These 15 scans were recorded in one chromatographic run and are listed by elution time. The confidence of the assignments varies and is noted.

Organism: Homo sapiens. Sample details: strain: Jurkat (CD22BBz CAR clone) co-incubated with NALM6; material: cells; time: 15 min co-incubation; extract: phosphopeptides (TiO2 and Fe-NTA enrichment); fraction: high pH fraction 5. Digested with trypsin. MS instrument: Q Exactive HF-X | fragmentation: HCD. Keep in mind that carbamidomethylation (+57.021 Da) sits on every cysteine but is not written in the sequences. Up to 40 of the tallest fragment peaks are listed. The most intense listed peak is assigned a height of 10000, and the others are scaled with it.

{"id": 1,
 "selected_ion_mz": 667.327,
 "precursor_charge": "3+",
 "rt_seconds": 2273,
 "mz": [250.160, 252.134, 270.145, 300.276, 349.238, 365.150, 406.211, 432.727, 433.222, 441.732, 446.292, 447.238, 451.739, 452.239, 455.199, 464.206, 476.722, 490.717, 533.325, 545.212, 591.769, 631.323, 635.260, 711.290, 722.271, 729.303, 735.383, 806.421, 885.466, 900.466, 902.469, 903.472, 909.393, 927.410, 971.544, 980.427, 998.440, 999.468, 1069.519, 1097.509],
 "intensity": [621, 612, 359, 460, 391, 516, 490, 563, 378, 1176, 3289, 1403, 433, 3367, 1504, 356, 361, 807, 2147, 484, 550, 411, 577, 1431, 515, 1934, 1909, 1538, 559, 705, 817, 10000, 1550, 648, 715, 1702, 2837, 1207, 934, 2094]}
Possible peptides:
1. R[Label:13C(6)]SS[Phospho]QPSPTAVPASDSPPTK[Label:2H(4)] - 70%
2. R[Label:13C(6)]S[Phospho]SQPSPTAVPASDSPPTK[Label:2H(4)] - 30%
The site of the modification is ambiguous.
Precursor neutral mass: 1998.959 Da
Fragment ions for the leading candidate: y3 (349.238), y4 (446.292), y5 (533.325), y7 (735.383), y8 (806.421), y9 (903.472), y9²⁺ (452.239), b2 (250.160), b4 (545.212), b6 (729.303), b8 (927.410), b8²⁺ (464.206), b9 (998.440), b10 (1097.509), y9-H2O (885.466), b4-H3PO4 (447.238), b6-H3PO4 (631.323), b6-H2O (711.290), b8-H2O (909.393), b8-H2O²⁺ (455.199), b9-H3PO4 (900.466), b9-H2O (980.427), b9-H2O²⁺ (490.717), a10 (1069.519), internal-PTA-H2O (252.134), internal-PTA (270.145)

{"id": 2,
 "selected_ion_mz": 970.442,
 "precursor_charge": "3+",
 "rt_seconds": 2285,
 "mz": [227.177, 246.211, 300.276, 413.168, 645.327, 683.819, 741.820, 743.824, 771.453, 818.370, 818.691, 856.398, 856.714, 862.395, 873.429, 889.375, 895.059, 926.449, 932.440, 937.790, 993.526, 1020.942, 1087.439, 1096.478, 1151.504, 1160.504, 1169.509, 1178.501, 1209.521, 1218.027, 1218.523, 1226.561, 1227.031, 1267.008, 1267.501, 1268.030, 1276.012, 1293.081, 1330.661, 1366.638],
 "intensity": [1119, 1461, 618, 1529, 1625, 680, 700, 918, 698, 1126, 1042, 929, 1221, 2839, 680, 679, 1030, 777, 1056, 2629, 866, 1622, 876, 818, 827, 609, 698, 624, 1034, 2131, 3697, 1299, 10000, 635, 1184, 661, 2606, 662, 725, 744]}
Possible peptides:
1. LLK[Label:2H(4)]PGEEPS[Phospho]EYTDEEDTK[Label:2H(4)]DHNK[Label:2H(4)]QD - 70%
2. LLK[Label:2H(4)]PGEEPSEYT[Phospho]DEEDTK[Label:2H(4)]DHNK[Label:2H(4)]QD - 20%
The site of the modification is ambiguous.
Precursor neutral mass: 2908.304 Da
Fragment ions for the leading candidate: y5 (645.327), y8 (993.526), y11 (1366.638), y11²⁺ (683.819), y21²⁺ (1276.012), y22³⁺ (895.059), b2 (227.177), b7 (771.453), y17-H3PO4²⁺ (1020.942), y20-H3PO4²⁺ (1178.501), y21-H3PO4²⁺ (1227.031), y21-H2O²⁺ (1267.008), y21-NH3²⁺ (1267.501), y22-H3PO4²⁺ (1293.081), b12-H3PO4 (1330.661), precursor-H3PO4³⁺ (937.790), internal-LK[Label:2H(4)] (246.211), internal-PGEE (413.168)

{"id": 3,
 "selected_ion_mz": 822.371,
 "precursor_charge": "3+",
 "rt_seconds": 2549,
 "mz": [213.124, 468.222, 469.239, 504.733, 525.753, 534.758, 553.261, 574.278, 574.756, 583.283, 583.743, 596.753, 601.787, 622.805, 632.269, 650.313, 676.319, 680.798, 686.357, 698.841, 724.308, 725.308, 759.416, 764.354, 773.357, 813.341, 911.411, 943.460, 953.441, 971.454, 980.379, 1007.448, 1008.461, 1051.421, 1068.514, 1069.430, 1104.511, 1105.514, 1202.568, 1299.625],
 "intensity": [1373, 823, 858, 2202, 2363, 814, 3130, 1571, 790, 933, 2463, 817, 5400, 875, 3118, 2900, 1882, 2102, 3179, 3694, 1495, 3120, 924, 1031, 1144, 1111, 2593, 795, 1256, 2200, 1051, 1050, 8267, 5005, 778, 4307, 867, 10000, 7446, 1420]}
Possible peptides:
1. ESS[Phospho]PPR[Label:13C(6)]EEAPPPPPPTEDSCAK[Label:2H(4)] - 70%
2. ES[Phospho]SPPR[Label:13C(6)]EEAPPPPPPTEDSCAK[Label:2H(4)] - 20%
The site of the modification is ambiguous.
Precursor neutral mass: 2464.091 Da
Fragment ions for the leading candidate: y4 (469.239), y8 (911.411), y9 (1008.461), y9²⁺ (504.733), y10 (1105.514), y10²⁺ (553.261), y11 (1202.568), y11²⁺ (601.787), y12 (1299.625), y12²⁺ (650.313), y13²⁺ (698.841), b9 (1069.430), b10²⁺ (583.743), b11²⁺ (632.269), b12²⁺ (680.798), b8-H2O (980.379), b9-H3PO4 (971.454), b9-H2O (1051.421), b10-H3PO4 (1068.514), b10-H3PO4²⁺ (534.758), b11-H3PO4²⁺ (583.283), internal-PPR[Label:13C(6)]EEA (686.357)

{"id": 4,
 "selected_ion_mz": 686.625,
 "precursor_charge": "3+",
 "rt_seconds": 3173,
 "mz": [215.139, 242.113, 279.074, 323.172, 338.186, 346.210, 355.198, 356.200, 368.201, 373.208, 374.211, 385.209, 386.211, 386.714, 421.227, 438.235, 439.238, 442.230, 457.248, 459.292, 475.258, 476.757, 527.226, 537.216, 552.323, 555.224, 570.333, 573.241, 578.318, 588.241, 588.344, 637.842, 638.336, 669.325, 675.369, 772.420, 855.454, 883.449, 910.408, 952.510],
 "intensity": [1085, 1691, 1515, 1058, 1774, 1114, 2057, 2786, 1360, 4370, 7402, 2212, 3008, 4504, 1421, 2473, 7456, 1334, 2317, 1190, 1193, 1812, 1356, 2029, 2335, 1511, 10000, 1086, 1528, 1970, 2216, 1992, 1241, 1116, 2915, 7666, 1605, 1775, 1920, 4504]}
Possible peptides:
1. YS[Phospho]PSNGPPQPT[Phospho]PPPHYR[Label:13C(6)] - 65%
2. YSPS[Phospho]NGPPQPT[Phospho]PPPHYR[Label:13C(6)] - 20%
The site of the modification is ambiguous.
Precursor neutral mass: 2056.853 Da
Fragment ions for the leading candidate: y4 (578.318), y5 (675.369), y5²⁺ (338.186), y6 (772.420), y6²⁺ (386.714), y7-H3PO4 (855.454), y8-H3PO4 (952.510), y8-H3PO4²⁺ (476.757), y11-H3PO4²⁺ (637.842), b6-H3PO4 (588.241), b9-H3PO4 (910.408), internal-PPQ (323.172)

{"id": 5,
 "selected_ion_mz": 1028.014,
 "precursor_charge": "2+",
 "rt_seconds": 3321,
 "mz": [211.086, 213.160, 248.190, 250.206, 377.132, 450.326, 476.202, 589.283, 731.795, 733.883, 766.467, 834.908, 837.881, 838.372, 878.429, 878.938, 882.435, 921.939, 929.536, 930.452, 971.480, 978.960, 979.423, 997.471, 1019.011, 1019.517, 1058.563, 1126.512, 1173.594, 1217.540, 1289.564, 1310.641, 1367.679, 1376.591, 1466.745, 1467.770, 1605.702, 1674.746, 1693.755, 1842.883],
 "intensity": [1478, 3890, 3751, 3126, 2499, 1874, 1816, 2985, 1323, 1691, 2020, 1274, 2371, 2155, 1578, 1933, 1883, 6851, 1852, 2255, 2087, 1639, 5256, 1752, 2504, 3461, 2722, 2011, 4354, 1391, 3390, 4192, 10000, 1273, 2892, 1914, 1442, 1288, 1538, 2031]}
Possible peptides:
1. IVSSSDVGHDEYSTQSLVK[Label:2H(4)] - 99%
Precursor neutral mass: 2054.013 Da
Fragment ions: y2 (250.206), y4 (450.326), y7 (766.467), y8 (929.536), y9 (1058.563), y10 (1173.594), y11 (1310.641), y12 (1367.679), y13 (1466.745), y13²⁺ (733.883), y15²⁺ (834.908), y16²⁺ (878.429), y17 (1842.883), y17²⁺ (921.939), y18²⁺ (971.480), b2 (213.160), b6 (589.283), b9 (882.435), b10 (997.471), b11 (1126.512), b12 (1289.564), b13 (1376.591), b15 (1605.702), b16-H2O (1674.746), b16-H2O²⁺ (837.881), b16-NH3²⁺ (838.372), precursor-H2O²⁺ (1019.011), precursor-NH3²⁺ (1019.517), internal-SSSD (377.132), y16²⁺ 13C (878.938)

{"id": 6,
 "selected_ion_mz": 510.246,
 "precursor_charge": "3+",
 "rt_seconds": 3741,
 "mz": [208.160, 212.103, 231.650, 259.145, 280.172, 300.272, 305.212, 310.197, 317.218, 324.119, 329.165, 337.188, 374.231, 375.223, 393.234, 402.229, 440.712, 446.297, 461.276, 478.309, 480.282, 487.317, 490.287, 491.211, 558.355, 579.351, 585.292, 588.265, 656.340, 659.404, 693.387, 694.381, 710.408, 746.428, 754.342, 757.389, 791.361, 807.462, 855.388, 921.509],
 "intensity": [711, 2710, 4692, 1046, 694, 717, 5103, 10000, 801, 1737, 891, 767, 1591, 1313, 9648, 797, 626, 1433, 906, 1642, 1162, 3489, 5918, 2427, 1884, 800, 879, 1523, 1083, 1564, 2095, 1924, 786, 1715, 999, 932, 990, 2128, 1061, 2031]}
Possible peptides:
1. R[Label:13C(6)]FT[Phospho]PPSTALS[Phospho]PGK[Label:2H(4)] - 99%
Precursor neutral mass: 1527.716 Da
Fragment ions: y2 (208.160), y3 (305.212), y5 (585.292), y6 (656.340), y7 (757.389), b2 (310.197), b3 (491.211), b4 (588.265), y4-H3PO4 (374.231), y5-H3PO4 (487.317), y6-H3PO4 (558.355), y7-H3PO4 (659.404), y8-H3PO4 (746.428), b3-H3PO4 (393.234), b4-H3PO4 (490.287), b6-H2O (754.342), b7-H2O (855.388)

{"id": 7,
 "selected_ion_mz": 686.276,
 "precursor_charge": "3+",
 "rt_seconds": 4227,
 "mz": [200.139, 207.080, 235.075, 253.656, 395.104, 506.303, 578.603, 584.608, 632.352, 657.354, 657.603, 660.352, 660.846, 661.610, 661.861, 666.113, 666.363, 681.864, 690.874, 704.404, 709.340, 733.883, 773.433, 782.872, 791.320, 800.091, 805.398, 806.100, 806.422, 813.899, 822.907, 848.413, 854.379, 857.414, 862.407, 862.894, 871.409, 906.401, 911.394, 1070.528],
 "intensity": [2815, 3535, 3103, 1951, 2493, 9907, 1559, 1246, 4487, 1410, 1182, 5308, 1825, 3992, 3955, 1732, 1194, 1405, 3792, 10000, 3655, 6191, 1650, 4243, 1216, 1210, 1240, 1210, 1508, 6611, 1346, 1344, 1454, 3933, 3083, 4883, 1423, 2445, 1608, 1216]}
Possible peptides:
1. M[Oxidation]SCFSR[Label:13C(6)]PS[Phospho]MS[Phospho]PTPLDR[Label:13C(6)] - 85%
2. M[Oxidation]SCFS[Phospho]R[Label:13C(6)]PSMS[Phospho]PTPLDR[Label:13C(6)] - 10%
The site of the modification is ambiguous.
Precursor neutral mass: 2055.806 Da
Fragment ions for the leading candidate: y4 (506.303), y4²⁺ (253.656), y6 (704.404), y7 (871.409), b2 (235.075), b3 (395.104), b6 (791.320), y7-H3PO4 (773.433), y7-NH3 (854.379), y12-H3PO4²⁺ (709.340), y13-H3PO4²⁺ (782.872), y14-H3PO4²⁺ (862.894), y15-H3PO4²⁺ (906.401), a2 (207.080)

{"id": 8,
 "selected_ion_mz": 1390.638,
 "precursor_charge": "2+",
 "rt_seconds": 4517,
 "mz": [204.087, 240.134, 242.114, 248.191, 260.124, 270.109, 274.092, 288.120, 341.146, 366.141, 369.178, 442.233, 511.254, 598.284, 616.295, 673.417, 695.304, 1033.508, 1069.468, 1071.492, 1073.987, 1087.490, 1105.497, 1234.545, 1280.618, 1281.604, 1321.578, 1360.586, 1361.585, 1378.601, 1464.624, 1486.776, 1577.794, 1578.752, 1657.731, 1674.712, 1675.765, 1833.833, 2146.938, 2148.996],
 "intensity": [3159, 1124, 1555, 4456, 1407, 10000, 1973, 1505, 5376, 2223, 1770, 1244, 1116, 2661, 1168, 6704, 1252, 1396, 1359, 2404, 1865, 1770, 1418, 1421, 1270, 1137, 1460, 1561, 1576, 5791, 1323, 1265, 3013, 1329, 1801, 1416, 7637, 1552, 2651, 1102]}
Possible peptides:
1. TASISSSPSEGTPTVGSYGCT[Phospho]PQSLPK[Label:2H(4)] - 85%
2. another sequence or form - 15%
Precursor neutral mass: 2779.261 Da
Fragment ions: y2 (248.191), y6 (673.417), y9 (1071.492), y10 (1234.545), y11 (1321.578), y12 (1378.601), y15 (1675.765), y17 (1833.833), y20²⁺ (1073.987), b3 (260.124), b12 (1105.497), y12-H3PO4 (1280.618), y12-H2O (1360.586), y12-NH3 (1361.585), y15-H3PO4 (1577.794), b3-H2O (242.114), b5-H2O (442.233), b7-H2O (616.295), b12-H2O (1087.490), internal-EGT-H2O (270.109), internal-EGT (288.120)

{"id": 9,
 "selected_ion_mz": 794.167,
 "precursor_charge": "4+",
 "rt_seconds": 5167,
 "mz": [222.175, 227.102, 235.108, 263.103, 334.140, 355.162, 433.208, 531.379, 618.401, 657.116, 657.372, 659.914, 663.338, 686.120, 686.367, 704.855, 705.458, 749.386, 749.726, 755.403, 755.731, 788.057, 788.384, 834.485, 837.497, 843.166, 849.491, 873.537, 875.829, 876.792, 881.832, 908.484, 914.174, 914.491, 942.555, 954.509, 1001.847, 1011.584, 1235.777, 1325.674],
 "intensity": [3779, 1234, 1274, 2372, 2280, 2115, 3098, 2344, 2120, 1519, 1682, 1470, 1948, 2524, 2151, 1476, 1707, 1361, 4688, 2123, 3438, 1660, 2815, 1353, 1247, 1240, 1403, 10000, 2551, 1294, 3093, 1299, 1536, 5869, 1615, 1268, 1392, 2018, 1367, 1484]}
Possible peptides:
1. VAFDPEQK[Label:2H(4)]PLHGVLK[Label:2H(4)]T[Phospho]PTSS[Phospho]PASSPLVAK[Label:2H(4)] - 75%
2. VAFDPEQK[Label:2H(4)]PLHGVLK[Label:2H(4)]T[Phospho]PTS[Phospho]SPASSPLVAK[Label:2H(4)] - 5%
3. another sequence or form - 20%
The site of the modification is ambiguous.
Precursor neutral mass: 3172.639 Da
Fragment ions for the leading candidate: y2 (222.175), y5 (531.379), y6 (618.401), y9 (873.537), y13 (1325.674), y13²⁺ (663.338), y18²⁺ (954.509), y25³⁺ (914.491), y27³⁺ (1001.847), b4 (433.208), b15²⁺ (834.485), y10-H3PO4 (942.555), y14-H3PO4²⁺ (704.855), internal-PE (227.102), internal-FD-CO (235.108), internal-FD (263.103), internal-AFD (334.140), internal-PEQ (355.162)

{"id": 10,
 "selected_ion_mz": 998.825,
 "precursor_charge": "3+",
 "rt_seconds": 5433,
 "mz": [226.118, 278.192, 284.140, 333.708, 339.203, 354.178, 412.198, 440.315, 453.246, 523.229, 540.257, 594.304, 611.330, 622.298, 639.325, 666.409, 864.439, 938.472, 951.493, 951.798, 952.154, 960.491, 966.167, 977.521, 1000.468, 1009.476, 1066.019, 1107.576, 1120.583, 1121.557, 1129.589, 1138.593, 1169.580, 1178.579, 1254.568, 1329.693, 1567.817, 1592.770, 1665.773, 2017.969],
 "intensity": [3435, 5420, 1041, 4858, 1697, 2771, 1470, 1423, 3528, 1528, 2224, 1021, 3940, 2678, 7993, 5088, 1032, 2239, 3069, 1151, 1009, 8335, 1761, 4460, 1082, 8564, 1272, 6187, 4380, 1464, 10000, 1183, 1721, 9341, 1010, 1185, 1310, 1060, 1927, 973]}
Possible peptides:
1. WPQGAVPQLPPSAPATSEMTTT[Phospho]PER[Label:13C(6)]PR[Label:13C(6)] - 50%
2. WPQGAVPQLPPSAPATS[Phospho]EMTTTPER[Label:13C(6)]PR[Label:13C(6)] - 15%
3. WPQGAVPQLPPSAPATSEMT[Phospho]TTPER[Label:13C(6)]PR[Label:13C(6)] - 10%
4. WPQGAVPQLPPSAPAT[Phospho]SEMTTTPER[Label:13C(6)]PR[Label:13C(6)] - 5%
5. another sequence or form - 20%
The site of the modification is ambiguous.
Precursor neutral mass: 2993.453 Da
Fragment ions for the leading candidate: y2 (278.192), y3 (440.315), y5 (666.409), y5²⁺ (333.708), y14 (1665.773), y18²⁺ (1009.476), y19²⁺ (1066.019), y21²⁺ (1178.579), b2 (284.140), b3 (412.198), b5 (540.257), b6 (639.325), b8 (864.439), b9 (977.521), b13 (1329.693), y18-H2O²⁺ (1000.468), y21-H3PO4²⁺ (1129.589), y21-H2O²⁺ (1169.580), b5-NH3 (523.229), b6-NH3 (622.298), b9-NH3 (960.491), a6 (611.330), precursor-H3PO4³⁺ (966.167), internal-PQ (226.118), internal-PQL (339.203), internal-PQGA (354.178), internal-PQGAV (453.246)

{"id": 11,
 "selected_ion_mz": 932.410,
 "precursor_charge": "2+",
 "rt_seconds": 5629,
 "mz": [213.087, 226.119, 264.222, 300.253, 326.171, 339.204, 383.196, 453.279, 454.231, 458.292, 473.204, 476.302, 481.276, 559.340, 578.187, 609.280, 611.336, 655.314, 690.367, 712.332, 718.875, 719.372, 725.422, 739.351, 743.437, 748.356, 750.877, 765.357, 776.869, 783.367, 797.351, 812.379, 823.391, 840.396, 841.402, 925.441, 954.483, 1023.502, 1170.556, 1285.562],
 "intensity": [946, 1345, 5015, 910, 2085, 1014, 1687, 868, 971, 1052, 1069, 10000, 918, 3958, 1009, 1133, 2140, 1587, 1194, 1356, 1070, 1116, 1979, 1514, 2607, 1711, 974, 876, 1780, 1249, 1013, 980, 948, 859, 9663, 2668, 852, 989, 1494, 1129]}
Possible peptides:
1. AAAGPLDM[Oxidation]S[Phospho]LPST[Phospho]PDIK[Label:2H(4)] - 95%
Precursor neutral mass: 1862.805 Da
Fragment ions: y2 (264.222), y4 (476.302), y7 (841.402), y8 (954.483), y13²⁺ (797.351), b6 (481.276), y4-H2O (458.292), y5-H3PO4 (559.340), y7-H2O (823.391), y9-H3PO4 (1023.502), y11-H3PO4 (1285.562), y13-H3PO4²⁺ (748.356), y14-H3PO4²⁺ (776.869), y15-H3PO4²⁺ (812.379), b10-H3PO4 (925.441), a6 (453.279), internal-PD (213.087), internal-AGP (226.119), internal-PLD (326.171), internal-AGPL (339.204), internal-GPLD (383.196), internal-PLDM[Oxidation] (473.204), internal-PST[Phospho]PD (578.187)

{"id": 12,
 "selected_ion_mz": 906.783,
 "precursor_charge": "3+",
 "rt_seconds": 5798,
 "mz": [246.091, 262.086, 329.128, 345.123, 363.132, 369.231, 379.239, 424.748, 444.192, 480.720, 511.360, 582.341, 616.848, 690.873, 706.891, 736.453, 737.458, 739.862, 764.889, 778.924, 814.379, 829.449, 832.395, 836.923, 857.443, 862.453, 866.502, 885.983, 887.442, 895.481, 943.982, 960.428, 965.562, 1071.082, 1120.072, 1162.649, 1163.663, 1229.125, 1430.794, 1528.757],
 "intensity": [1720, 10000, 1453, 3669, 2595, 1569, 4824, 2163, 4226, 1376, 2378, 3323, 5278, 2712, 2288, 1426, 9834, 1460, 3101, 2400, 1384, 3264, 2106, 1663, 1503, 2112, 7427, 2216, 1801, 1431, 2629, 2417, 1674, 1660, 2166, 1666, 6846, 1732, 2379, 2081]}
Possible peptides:
1. NM[Oxidation]TVEQLLTGSPTS[Phospho]PTVEPEK[Label:2H(4)]PTR[Label:13C(6)] - 95%
Precursor neutral mass: 2717.327 Da
Fragment ions: y3 (379.239), y4 (511.360), y6 (737.458), y6²⁺ (369.231), y7 (866.502), y8 (965.562), y10 (1163.663), y10²⁺ (582.341), y13 (1528.757), y13²⁺ (764.889), y15²⁺ (836.923), y16²⁺ (887.442), y17²⁺ (943.982), y22²⁺ (1229.125), b2 (262.086), b3 (363.132), b7 (832.395), y7-H2O²⁺ (424.748), y11-H3PO4²⁺ (616.848), y13-H3PO4 (1430.794), y20-H2O²⁺ (1120.072), b3-H2O (345.123), b4-H2O (444.192), b7-H2O (814.379)

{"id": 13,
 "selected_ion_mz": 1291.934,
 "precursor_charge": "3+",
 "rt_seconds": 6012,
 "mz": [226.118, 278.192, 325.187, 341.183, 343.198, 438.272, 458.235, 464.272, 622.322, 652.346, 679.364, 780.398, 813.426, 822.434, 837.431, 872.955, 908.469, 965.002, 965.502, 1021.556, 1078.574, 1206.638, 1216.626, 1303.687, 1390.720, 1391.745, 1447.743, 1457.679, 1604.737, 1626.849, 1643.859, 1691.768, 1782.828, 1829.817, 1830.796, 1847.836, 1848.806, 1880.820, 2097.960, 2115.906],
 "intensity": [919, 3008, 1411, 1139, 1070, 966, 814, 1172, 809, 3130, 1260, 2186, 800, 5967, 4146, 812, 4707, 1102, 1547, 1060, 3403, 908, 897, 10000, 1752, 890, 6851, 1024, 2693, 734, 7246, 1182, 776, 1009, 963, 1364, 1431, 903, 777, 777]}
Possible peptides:
1. ALASIYSPDHSSNNFSSS[Phospho]PSTPVGSPQGLAGTSQWPR[Label:13C(6)] - 75%
2. ALASIYSPDHSSNNFSS[Phospho]SPSTPVGSPQGLAGTSQWPR[Label:13C(6)] - 15%
The site of the modification is ambiguous.
Precursor neutral mass: 3872.780 Da
Fragment ions for the leading candidate: y2 (278.192), y3 (464.272), y5 (679.364), y7 (837.431), y8 (908.469), y9 (1021.556), y10 (1078.574), y11 (1206.638), y12 (1303.687), y12²⁺ (652.346), y13 (1390.720), y14 (1447.743), y16 (1643.859), y16²⁺ (822.434), y17²⁺ (872.955), y19²⁺ (965.002), b4 (343.198), b14 (1457.679), b15 (1604.737), b16 (1691.768), y16-NH3 (1626.849), y16-H2O²⁺ (813.426), b4-H2O (325.187), b5-H2O (438.272), b18-H3PO4 (1847.836), internal-PQ (226.118), internal-PVGS (341.183), y19²⁺ 13C (965.502)

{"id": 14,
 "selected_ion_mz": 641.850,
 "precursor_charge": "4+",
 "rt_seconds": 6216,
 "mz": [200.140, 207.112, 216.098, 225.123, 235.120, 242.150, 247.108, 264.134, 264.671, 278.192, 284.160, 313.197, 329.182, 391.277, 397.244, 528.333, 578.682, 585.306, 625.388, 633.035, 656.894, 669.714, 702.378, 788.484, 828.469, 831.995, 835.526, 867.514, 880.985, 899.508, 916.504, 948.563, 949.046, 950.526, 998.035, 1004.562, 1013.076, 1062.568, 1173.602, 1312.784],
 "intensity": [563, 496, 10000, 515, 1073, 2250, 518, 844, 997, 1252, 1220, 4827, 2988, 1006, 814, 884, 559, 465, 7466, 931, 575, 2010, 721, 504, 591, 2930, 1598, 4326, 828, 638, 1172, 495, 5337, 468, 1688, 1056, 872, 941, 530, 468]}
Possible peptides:
1. TNILQYASTR[Label:13C(6)]PPTLS[Phospho]PIPHIPR[Label:13C(6)] - 85%
2. TNILQYASTR[Label:13C(6)]PPT[Phospho]LSPIPHIPR[Label:13C(6)] - 10%
The site of the modification is ambiguous.
Precursor neutral mass: 2563.371 Da
Fragment ions for the leading candidate: y2 (278.192), y3 (391.277), y4 (528.333), y4²⁺ (264.671), y5 (625.388), y5²⁺ (313.197), y7 (835.526), y15²⁺ (880.985), y16²⁺ (916.504), y17²⁺ (998.035), b2 (216.098), b3 (329.182), y12-H3PO4 (1312.784), y12-H3PO4²⁺ (656.894), y14-H3PO4²⁺ (788.484), y14-H2O²⁺ (828.469), y15-H3PO4²⁺ (831.995), y16-H3PO4²⁺ (867.514), y17-H3PO4²⁺ (949.046), y18-H3PO4²⁺ (1013.076), internal-PH (235.120), internal-LQ (242.150)

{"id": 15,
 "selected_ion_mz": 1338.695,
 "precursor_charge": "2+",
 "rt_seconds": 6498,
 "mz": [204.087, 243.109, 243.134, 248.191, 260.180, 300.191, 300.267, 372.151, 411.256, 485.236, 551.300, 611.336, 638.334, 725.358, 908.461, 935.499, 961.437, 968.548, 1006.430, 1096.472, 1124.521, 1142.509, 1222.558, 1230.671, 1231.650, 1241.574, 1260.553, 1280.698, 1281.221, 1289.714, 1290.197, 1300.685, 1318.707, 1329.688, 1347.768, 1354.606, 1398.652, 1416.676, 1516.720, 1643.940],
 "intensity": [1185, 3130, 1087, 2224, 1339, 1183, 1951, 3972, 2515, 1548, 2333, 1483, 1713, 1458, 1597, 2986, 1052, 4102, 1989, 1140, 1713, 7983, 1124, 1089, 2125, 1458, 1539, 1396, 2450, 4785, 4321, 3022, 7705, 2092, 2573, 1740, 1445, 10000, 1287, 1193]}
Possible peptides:
1. ELLVSQHTVQLVGGLS[Phospho]PLSSPSDTK[Label:2H(4)] - 90%
Precursor neutral mass: 2675.375 Da
Fragment ions: y5 (551.300), y6 (638.334), y7 (725.358), y9 (935.499), b2 (243.134), b12 (1347.768), b11-H2O (1230.671), b11-NH3 (1231.650), b16-H3PO4 (1643.940), precursor-H3PO4²⁺ (1289.714), precursor-H2O²⁺ (1329.688), internal-LVS (300.191)